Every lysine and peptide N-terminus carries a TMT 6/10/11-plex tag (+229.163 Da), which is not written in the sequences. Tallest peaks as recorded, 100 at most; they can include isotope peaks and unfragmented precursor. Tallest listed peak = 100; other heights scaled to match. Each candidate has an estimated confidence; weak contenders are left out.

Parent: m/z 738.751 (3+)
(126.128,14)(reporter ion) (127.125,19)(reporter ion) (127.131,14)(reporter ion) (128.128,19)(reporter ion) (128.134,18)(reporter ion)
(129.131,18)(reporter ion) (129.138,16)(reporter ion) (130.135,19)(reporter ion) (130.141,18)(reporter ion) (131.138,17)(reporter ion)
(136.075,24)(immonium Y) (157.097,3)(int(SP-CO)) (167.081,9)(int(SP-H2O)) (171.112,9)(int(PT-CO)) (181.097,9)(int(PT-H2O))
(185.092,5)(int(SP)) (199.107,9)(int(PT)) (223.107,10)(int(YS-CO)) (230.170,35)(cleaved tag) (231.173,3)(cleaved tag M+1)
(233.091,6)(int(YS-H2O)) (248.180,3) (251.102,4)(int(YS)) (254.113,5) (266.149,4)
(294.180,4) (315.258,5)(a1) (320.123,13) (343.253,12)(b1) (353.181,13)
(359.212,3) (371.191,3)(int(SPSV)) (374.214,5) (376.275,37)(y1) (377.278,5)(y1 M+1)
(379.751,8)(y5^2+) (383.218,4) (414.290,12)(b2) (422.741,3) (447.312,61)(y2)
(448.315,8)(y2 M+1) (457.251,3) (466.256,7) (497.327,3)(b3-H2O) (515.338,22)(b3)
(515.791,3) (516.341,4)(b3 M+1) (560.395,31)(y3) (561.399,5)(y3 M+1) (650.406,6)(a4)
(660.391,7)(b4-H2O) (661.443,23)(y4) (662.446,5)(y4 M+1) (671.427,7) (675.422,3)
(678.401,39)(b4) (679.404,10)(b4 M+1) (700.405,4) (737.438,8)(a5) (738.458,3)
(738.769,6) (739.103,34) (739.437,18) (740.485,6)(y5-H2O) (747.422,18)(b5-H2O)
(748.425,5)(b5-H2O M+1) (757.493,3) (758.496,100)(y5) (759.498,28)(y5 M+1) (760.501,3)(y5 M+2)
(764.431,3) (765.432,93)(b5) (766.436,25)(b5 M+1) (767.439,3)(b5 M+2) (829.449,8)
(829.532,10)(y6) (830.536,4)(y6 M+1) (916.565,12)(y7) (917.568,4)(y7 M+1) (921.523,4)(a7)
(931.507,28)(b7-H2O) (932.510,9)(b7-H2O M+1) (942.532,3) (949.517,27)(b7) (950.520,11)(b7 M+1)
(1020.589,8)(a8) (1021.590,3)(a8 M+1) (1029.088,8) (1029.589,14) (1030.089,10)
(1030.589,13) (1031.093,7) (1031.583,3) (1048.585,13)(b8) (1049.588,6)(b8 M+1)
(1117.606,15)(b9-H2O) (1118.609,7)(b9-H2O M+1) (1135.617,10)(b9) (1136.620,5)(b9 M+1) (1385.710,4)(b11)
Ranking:
1) IATYSPSVSYSAPTIAK | 99%
Mods: only the fixed ones | Molecular formula: C96[13C]8H166N20[15N]2O30 | Share of listed intensity explained: 83% | Bond coverage: 15 of 16 | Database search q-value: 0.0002 | Species: Drosophila melanogaster | Observed mass: 2213.231 Da

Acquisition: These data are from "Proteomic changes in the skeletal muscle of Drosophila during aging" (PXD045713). Sample species: Drosophila melanogaster. Conditions of this sample: run type: fraction series; strain: w1118; material: thorax (skeletal muscle), male; mixed conditions: age 1 week and 8 weeks; fraction: 5. Protease for the digest: trypsin. For these measurements the instrument was Orbitrap Fusion and fragmentation was done by HCD.